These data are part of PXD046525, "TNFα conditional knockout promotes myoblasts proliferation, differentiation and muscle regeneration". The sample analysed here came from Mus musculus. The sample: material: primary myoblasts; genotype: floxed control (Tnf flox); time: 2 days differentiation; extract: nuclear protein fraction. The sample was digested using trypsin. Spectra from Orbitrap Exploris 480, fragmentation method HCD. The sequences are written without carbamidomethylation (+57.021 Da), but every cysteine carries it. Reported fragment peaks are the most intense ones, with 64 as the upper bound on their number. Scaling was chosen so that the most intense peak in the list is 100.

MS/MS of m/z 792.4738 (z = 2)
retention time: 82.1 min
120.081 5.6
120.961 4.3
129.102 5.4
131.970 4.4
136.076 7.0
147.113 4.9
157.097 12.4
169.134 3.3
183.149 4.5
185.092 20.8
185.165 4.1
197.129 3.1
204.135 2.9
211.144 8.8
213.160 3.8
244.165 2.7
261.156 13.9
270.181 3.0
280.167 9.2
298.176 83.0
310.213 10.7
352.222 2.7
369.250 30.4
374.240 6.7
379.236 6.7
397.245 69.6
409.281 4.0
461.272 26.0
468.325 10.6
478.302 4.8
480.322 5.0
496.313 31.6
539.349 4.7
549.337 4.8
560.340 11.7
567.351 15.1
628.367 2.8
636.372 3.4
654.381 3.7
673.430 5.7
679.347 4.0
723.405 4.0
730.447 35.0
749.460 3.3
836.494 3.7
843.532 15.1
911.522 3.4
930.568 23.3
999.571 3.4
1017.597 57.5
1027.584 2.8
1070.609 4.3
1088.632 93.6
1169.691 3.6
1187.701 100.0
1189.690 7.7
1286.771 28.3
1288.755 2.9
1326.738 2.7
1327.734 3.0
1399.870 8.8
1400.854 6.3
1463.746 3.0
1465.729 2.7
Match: SPLVVASSLGLVSLGGK
Probability correct: 0.99
Other possibilities: -
Mods: none | Precursor mass error: +2.3 ppm | Explained intensity: 88% | Protein's organism: Mus musculus | Neutral mass: 1582.933 Da | Peptide ends: one end was not made by the enzyme | Residues whose order the peaks leave open: S1-P2
Fragment matches: 129.10 y1-18 | 147.11 y1 | 157.10 a2 | 183.15 internal PL-28 | 185.09 b2 | 185.17 internal LV-28 | 204.14 y2 | 211.14 internal PL | 213.16 internal LV | 261.16 y3 | 270.18 a3 | 280.17 b3-18 | 298.18 b3 | 310.21 internal PLV | 369.25 a4 | 374.24 y4 | 379.24 b4-18 | 397.25 b4 | 409.28 internal PLVV | 461.27 y5 | 478.30 b5-18 | 480.32 internal PLVVA | 496.31 b5 | 549.34 b6-18 | 560.34 y6 | 567.35 b6 | 636.37 b7-18 | 654.38 b7 | 673.43 y7 | 723.41 b8-18 | 730.45 y8 | 836.49 b9-18 | 843.53 y9 | 911.52 b10 | 930.57 y10 | 1017.60 y11 | 1088.63 y12 | 1169.69 y13-18 | 1187.70 y13 | 1286.77 y14